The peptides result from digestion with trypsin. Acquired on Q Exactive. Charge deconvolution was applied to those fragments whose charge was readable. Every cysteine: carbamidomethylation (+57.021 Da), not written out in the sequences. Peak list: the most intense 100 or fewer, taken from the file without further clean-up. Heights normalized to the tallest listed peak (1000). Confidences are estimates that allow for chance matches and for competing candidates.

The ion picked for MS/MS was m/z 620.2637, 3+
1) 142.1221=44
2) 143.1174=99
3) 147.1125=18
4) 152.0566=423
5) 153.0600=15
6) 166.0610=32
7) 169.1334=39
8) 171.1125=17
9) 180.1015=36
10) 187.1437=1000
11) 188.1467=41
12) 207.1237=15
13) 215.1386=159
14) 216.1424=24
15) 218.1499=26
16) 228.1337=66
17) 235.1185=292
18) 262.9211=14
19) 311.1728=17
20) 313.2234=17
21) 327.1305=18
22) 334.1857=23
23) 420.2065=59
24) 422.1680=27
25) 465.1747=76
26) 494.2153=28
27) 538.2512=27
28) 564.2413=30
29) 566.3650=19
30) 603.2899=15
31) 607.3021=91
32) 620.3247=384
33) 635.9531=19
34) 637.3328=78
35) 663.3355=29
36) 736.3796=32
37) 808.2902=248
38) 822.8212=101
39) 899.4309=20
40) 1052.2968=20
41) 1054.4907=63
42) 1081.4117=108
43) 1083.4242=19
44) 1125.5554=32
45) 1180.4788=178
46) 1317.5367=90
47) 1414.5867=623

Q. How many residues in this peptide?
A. Peptide length = 15 residues.

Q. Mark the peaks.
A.
187.1437: a2
1414.5867: y11
235.1185: internal PH
808.2902: y6
1180.4788: y9
215.1386: b2
1081.4117: y8
822.8212: y13++
607.3021: internal PHVCL
1317.5367: y10
465.1747: internal DDPH
188.1467: a2 13C
494.2153: internal PHVC
422.1680: y3
216.1424: b2 13C
334.1857: internal PHV
147.1125: y1
207.1237: internal PH-CO

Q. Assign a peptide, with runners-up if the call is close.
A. TIDDPHVCLPCECDK, probability 99%

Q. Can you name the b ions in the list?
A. b2.